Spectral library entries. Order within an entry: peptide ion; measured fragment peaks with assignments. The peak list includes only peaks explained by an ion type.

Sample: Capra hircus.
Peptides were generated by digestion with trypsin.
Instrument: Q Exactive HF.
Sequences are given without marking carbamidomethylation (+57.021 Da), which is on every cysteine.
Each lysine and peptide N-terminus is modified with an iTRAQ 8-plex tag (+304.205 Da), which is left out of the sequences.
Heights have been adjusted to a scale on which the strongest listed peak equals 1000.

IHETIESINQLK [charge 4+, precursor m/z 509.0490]
```
101.071,310 <imm(Q)>
102.055,141 <imm(E)>
110.071,321 <imm(H)>
173.129,93 <SI-28 internal>
201.124,70 <SI internal>
278.179,282 <b2^2+>
305.208,279 <intact tag>
342.701,452 <b3^2+>
384.219,647 <b4-18^2+>
390.299,72 <a1>
393.225,1000 <b4^2+>
418.294,474 <b1>
440.762,192 <b5-18^2+>
449.767,184 <b5^2+>
451.314,997 <y1>
514.287,285 <b6^2+>
527.361,73 <a2>
548.798,442 <b7-18^2+>
555.352,176 <b2>
557.805,231 <b7^2+>
564.401,223 <y2>
684.395,129 <b3>
767.432,98 <b4-18>
785.447,96 <b4>
1096.588,87 <b7-18>
```
Probability correct: 99%

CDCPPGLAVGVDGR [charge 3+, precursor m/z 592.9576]
```
133.044,345 <imm(C(cam))>
158.093,196 <y1-17>
175.120,419 <y1>
232.140,1000 <y2>
252.134,266 <y5^2+>
465.240,271 <b1>
503.254,556 <y5>
580.265,718 <b2>
602.329,358 <y6>
673.367,360 <y7>
712.303,257 <a3>
740.295,653 <b3>
843.474,217 <y9>
940.517,331 <y10>
991.431,207 <b6>
```
Probability correct: 99%

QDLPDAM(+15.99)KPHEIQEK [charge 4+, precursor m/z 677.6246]
```
101.071,72 <imm(Q)>
110.071,343 <imm(H)>
284.125,80 <PDA internal>
305.208,290 <intact tag>
433.268,285 <b1>
451.314,349 <y1>
477.246,52 <PHEI internal>
531.267,54 <b2-17>
544.308,54 <y6^2+>
548.294,1000 <b2>
562.347,76 <y2-18>
580.356,195 <y2>
586.645,46 <b10^3+>
592.831,68 <y7^2+>
629.669,46 <b11^3+>
633.380,75 <a3>
661.380,457 <b3>
691.391,150 <y3-17>
708.420,138 <y3>
762.414,102 <b8^2+>
821.502,186 <y4>
863.449,50 <PDAM(+15.99)K internal>
873.462,180 <b5>
944.492,76 <b6>
950.553,106 <y5>
1087.596,51 <y6>
1184.646,112 <y7>
```
Probability correct: 99%